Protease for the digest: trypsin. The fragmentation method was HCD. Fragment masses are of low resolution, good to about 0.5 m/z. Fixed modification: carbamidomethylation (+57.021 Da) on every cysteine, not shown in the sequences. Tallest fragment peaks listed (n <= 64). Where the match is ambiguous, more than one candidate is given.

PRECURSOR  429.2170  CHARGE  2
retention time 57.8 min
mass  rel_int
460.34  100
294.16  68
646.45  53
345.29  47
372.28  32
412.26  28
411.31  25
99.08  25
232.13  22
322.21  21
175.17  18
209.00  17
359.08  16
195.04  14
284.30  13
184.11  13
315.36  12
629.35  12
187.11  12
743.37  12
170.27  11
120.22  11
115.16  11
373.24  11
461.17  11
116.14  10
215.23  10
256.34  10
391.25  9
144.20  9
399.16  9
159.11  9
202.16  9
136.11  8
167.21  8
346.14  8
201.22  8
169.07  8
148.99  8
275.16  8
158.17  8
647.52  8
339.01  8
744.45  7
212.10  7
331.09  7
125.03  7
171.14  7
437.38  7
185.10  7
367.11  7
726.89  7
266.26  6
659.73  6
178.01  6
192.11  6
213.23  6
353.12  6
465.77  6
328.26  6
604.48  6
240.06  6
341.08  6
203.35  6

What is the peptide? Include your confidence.
NPWDLGR
Confidence: 99%

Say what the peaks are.
158.17 = y1-17 | 159.11 = immonium W | 175.17 = y1 | 184.11 = a2 | 195.04 = b2-17 | 212.10 = b2 | 232.13 = y2 | 328.26 = y3-17 | 345.29 = y3 | 372.28 = y6^2 | 460.34 = y4 | 461.17 = y4 13C | 629.35 = y5-17 | 646.45 = y5 | 647.52 = y5 13C | 743.37 = y6 | 744.45 = y6 13C

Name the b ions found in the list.
b2.

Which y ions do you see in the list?
y1, y2, y3, y4, y5 and y6.